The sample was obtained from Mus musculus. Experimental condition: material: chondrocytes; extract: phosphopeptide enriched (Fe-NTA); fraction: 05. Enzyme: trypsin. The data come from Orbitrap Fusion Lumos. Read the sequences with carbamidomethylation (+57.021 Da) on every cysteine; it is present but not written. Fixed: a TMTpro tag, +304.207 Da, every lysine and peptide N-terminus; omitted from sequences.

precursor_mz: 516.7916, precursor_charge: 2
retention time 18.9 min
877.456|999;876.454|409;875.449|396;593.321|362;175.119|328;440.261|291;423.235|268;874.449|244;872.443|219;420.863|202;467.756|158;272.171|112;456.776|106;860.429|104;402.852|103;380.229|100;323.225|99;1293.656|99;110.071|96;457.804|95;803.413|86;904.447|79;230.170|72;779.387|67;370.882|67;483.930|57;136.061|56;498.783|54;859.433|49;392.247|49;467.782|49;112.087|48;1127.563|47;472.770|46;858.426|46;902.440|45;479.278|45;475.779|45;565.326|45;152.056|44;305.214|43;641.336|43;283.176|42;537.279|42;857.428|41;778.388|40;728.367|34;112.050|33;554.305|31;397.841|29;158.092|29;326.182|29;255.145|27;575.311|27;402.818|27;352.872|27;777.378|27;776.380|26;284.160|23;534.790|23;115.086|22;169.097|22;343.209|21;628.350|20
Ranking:
1. SSNPAPR (confidence 90%)
2. SSNPPAR (confidence 5%)
Modifications: only the fixed ones
Formula: C37[13C]7H74N12[15N]2O14
Calculated mass: 1031.5684 Da
Mass error: +0.2 ppm
Backbone bonds with an ion: 6 of 6
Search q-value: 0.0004
Protein match: Homeodomain-interacting protein kinase 1 (Hipk1, O88904)
Taxon: Mus musculus
Observed mass: 1031.569 Da
Interpreted peaks (best match): 175.119: y1; 272.171: y2; 343.209: y3; 440.261: y4; 554.305: y5; 641.336: y6; 392.247: b1; 479.278: b2; 593.321: b3; 158.092: y1-NH3; 255.145: y2-NH3; 326.182: y3-NH3; 423.235: y4-NH3; 537.279: y5-NH3; 575.311: b3-H2O; 565.326: a3; 112.087: R-NH3 immonium; 305.214: whole tag